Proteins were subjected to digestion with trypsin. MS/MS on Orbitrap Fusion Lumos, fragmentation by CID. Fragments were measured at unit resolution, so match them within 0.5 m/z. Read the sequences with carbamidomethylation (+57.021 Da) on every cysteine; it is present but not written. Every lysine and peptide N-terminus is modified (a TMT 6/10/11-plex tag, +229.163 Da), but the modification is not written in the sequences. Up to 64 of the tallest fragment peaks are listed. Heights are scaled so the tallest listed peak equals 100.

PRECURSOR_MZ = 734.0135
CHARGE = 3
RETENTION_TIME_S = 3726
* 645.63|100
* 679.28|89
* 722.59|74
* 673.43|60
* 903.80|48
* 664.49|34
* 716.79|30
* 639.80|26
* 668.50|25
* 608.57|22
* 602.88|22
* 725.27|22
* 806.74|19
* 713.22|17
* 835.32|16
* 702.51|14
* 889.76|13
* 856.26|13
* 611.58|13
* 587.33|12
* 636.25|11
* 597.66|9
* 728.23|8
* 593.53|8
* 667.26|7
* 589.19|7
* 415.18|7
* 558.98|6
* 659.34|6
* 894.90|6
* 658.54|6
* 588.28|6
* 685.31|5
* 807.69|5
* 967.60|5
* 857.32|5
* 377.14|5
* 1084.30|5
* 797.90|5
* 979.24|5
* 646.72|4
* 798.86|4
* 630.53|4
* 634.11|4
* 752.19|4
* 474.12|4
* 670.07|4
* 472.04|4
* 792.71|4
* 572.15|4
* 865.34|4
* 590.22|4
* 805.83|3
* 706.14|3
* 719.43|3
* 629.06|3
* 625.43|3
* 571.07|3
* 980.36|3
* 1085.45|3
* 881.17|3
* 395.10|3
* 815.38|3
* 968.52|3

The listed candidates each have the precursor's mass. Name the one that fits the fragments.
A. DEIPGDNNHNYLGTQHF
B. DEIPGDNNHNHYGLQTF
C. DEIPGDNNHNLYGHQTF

DEIPGDNNHNLYGHQTF, choice C.

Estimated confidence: confident
Fragment assignments:
395.10 y3
474.12 b2
558.98 y9++
587.33 b3
588.28 b3 iso1
589.19 y5
590.22 y5 iso1
611.58 b9++
645.63 b15+++
668.50 b10++
679.28 b16+++
725.27 b11++
728.23 precursor-H2O+++
752.19 y6
806.74 b12++
835.32 b13++
856.26 b6
857.32 b6 iso1
865.34 y7
903.80 b14++
967.60 b15++